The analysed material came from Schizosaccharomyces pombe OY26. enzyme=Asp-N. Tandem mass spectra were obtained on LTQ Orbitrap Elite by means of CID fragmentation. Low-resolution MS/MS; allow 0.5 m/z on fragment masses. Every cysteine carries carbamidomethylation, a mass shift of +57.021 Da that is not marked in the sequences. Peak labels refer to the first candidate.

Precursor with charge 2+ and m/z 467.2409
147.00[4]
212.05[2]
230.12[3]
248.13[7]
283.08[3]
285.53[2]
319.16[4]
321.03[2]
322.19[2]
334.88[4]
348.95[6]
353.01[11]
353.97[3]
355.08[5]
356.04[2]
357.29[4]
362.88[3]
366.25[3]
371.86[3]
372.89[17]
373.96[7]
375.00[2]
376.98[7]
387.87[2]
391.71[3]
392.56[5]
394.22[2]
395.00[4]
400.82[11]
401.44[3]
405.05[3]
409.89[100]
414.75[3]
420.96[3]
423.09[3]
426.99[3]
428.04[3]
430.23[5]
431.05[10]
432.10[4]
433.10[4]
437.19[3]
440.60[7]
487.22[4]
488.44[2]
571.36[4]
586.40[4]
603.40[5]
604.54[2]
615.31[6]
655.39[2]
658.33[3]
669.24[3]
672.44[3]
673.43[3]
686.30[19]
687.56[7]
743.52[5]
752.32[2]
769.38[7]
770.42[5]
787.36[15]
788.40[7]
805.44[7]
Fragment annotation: y1+ at 147.00, y2-H2O+ at 230.12, y2+ at 248.13, y3+ at 319.16, y7-H2O++ at 400.82, y7++ at 409.89, y4-NH3+ at 430.23, b4+ at 487.22, y5+ at 603.40, y5+ iso1 at 604.54, b5+ at 615.31, b6-NH3+ at 669.24, b6+ at 686.30, b7-H2O+ at 769.38, b7+ at 787.36, b7+ iso1 at 788.40
Interpretation: DSQRQATK, 99%
Molecular formula: C36H64N14O15
Neutral mass: 932.467 Da